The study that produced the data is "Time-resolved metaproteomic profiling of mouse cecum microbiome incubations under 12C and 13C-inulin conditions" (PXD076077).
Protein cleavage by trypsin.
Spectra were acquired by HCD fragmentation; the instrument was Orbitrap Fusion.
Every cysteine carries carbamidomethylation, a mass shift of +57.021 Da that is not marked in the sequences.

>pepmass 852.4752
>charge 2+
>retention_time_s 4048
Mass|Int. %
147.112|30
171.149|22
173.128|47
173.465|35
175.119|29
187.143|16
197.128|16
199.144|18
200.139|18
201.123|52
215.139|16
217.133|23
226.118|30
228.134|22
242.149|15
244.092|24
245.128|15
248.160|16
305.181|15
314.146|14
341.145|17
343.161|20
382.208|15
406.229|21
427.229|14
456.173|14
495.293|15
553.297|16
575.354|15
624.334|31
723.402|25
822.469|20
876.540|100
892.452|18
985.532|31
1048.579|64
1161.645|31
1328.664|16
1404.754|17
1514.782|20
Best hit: TVVDQIGDPLQHLLR - 90%
Modifications: none
Calculated mass: 1702.9366 Da
Error: -0.5 ppm
Share of listed intensity explained: 33%
Measured neutral mass: 1702.936 Da
Order not fixed by the main ion series: T1-V2, D4-I6, G7-D8, P9-L14
Assignments:
  876.540 y(7)
  1048.579 y(9)
  201.123 b(2)
  173.128 a(2)
  175.119 y(1)
  343.161 internal VDQ
  1404.754 y(12)
Looks chimeric with: FPQDDLYVVAFTGTK, charge 2, m/z 850.93; its peaks: y(1) 147.112, b(2) 245.128, y(2) 248.160, y(3) 305.181, y(4) 406.229, y(5) 553.297, y(6) 624.334, y(7) 723.402, y(8) 822.469, y(9) 985.532, y(12) 1328.664